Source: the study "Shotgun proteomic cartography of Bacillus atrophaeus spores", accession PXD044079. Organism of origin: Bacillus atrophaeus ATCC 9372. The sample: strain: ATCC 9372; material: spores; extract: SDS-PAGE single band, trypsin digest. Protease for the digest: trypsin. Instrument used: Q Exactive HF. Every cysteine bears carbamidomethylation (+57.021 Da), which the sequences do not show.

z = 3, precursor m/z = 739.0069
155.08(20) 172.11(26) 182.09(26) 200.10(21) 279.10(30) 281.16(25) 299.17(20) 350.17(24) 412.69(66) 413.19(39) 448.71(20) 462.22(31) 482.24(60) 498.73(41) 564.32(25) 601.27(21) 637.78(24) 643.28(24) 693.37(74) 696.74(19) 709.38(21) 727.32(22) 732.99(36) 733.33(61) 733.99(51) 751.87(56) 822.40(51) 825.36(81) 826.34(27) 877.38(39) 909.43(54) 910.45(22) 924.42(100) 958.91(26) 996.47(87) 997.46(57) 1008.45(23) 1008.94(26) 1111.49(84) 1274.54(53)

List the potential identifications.
QAVYHENVYDSSEENFRK 99%

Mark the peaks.
a2+: 172.11
b2-H2O+: 182.09
b2+: 200.10
int YD: 279.10
b3-H2O+: 281.16
b3+: 299.17
b7-H2O++: 412.69
b7-NH3++: 413.19
b8-H2O++: 462.22
y8++: 498.73
y4+: 564.32
b10-H2O++: 601.27
y10++: 637.78
y5+: 693.37
parent-H2O+++: 732.99
parent-NH3+++: 733.33
y6+: 822.40
b7-NH3+: 825.36
b14++: 826.34
y14++: 877.38
y7+: 909.43
b8-NH3+: 924.42
y15++: 958.91
y8+: 996.47
y16++: 1008.45
y9+: 1111.49
y10+: 1274.54